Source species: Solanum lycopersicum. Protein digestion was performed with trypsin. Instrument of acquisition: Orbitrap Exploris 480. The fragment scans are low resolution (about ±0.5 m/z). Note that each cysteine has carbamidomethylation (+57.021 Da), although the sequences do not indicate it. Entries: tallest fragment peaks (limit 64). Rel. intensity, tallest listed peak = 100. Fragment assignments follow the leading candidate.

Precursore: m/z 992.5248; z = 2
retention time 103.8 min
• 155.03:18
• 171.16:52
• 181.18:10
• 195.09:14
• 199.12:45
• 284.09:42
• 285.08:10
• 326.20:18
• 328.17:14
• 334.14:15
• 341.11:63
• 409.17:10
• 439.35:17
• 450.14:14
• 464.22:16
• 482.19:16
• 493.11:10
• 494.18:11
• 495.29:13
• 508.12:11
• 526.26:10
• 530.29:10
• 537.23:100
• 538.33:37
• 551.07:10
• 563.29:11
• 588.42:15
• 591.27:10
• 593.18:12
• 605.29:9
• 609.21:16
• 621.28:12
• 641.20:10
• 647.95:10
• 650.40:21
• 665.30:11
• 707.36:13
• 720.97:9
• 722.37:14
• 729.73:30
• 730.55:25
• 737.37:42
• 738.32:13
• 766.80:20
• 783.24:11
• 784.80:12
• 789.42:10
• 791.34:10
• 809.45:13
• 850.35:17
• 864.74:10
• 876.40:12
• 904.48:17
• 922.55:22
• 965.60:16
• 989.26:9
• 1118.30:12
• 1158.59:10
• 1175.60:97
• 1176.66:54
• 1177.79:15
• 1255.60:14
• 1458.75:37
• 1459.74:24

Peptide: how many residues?
Peptide length = 19 residues.

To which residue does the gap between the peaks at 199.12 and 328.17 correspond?
The step is 129.05; glutamate (E) has residue mass 129.04 and matches it.

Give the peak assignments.
| m/z | ion |
|---|---|
| 341.11 | y3 +HGQ |
| 537.23 | y5 +PV |
| 650.40 | y6 +I |
| 737.37 | y7 +S |
| 850.35 | y8 +I |
| 965.60 | y9 +D |
| 1175.60 | y11 +PL |
| 588.42 | y11++ |
| 1458.75 | y14 +PGE |
| 199.12 | b2 +VV |
| 328.17 | b3 +E |
| 526.26 | b5 +PT |
| 809.45 | b8 +PGE |
| 1158.59 | y11-NH3 |
| 181.18 | b2-H2O |
| 605.29 | b6-H2O |
| 791.34 | b8-H2O |
| 171.16 | a2 |
| 538.33 | y5 isotope |
| 738.32 | y7 isotope |
| 1176.66 | y11 isotope |
| 1459.74 | y14 isotope |

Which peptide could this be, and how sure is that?
VVEPTPGEPLDISIPVHGQ
Probability: 99%
Close rivals: none

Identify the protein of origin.
Metallo-beta-lactamase domain-containing protein (A0A3Q7GEA3), residues 319 to 337.

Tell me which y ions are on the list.
y3, y5, y6, y7, y8, y9, y11 and y14.